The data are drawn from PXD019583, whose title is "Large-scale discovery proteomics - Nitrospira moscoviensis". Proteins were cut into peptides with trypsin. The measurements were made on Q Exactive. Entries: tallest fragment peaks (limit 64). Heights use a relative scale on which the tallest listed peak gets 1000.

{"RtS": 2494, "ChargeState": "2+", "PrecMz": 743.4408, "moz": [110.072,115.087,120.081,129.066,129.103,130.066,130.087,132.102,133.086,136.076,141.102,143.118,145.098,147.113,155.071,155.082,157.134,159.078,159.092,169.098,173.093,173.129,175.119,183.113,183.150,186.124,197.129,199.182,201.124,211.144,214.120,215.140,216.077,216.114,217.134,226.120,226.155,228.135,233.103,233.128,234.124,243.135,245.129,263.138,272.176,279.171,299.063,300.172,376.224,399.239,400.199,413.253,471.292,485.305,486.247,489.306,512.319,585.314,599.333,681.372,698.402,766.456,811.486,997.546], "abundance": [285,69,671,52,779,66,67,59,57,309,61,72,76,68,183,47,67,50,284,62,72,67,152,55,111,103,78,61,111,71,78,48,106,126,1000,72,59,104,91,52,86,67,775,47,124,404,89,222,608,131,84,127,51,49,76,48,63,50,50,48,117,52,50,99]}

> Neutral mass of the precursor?
1484.867 Da = 2 × (m/z − 1.00728).

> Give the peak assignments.
120.081  Imm-F
132.102  y1
159.092  Imm-W
169.098  b2-NH3
186.124  b2
272.176  a3
279.171  y2
300.172  b3
376.224  y3
399.239  b4
400.199  int(NVW)
413.253  int(LWL)
489.306  y4
585.314  b5
599.333  int(WLWL)
681.372  b6-NH3
698.402  b6
997.546  b8

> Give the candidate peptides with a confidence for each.
1) GKNVWLWLLPFL - 99%

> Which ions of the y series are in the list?
y1, y2, y3 and y4.

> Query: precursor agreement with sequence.
Calc. m/z 743.4345, error +8.5 ppm.

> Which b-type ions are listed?
b2, b3, b4, b5, b6 and b8.